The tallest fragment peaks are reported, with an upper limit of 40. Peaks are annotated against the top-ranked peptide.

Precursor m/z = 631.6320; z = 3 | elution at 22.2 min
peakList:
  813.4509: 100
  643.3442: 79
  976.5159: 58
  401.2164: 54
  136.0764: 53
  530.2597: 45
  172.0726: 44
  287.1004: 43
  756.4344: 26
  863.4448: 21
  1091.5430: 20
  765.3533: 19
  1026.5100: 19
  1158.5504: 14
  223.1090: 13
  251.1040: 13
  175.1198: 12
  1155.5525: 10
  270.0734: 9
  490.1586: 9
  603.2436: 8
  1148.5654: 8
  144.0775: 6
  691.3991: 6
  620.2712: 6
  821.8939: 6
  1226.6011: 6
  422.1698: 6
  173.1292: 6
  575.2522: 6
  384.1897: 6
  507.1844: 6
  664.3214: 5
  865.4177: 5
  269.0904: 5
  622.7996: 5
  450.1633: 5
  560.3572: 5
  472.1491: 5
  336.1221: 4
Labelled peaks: 175.1198 [y1 +R], 560.3572 [y5], 691.3991 [y6 +M], 863.4448 [y8 +GD], 1026.5100 [y9 +Y], 1155.5525 [y10 +E], 1226.6011 [y11 +A], 664.3214 [y12^2+ +T], 765.3533 [y14^2+ +SD], 821.8939 [y15^2+ +I], 865.4177 [y16^2+ +S], 251.1040 [b2 +YS], 223.1090 [a2], 336.1221 [int(YGD)], 136.0764 [imm(Y)]
Sequences that fit:
* YSISDTAEYGDMTVGKR - 99%
Precursor mass error: +6.3 ppm
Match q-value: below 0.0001
Source protein: Ketol-acid reductoisomerase (NADP(+)) (ilvC, A0A8S0XBV1)
Precursor neutral mass: 1891.874 Da
Another precursor seems to contribute: NGDYGLLEPER (2+, m/z 631.81): 172.0726 [b2], 287.1004 [b3], 401.2164 [y3], 450.1633 [b4], 507.1844 [b5], 530.2597 [y4], 620.2712 [b6], 643.3442 [y5], 756.4344 [y6], 813.4509 [y7], 976.5159 [y8], 1091.5430 [y9], 1148.5654 [y10]

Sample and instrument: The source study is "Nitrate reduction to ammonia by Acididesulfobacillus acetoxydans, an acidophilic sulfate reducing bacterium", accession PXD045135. The origin of the sample is Acididesulfobacillus acetoxydans. Acididesulfobacillus acetoxydans, an acidophilic sulfate reducer, was grown with nitrate or sulfate as electron acceptor to find enzymes of dissimilatory nitrate reduction to ammonium. Comparative proteomics of four biological replicates per condition was performed. The sample: strain: DSM 29876; material: cells; medium: anoxic basal medium with glycerol and yeast extract; time: mid-exponential phase; treatment: sulfate as electron acceptor (20 mM sulfate). The digest was prepared with trypsin. Setup: Orbitrap Exploris 480, HCD.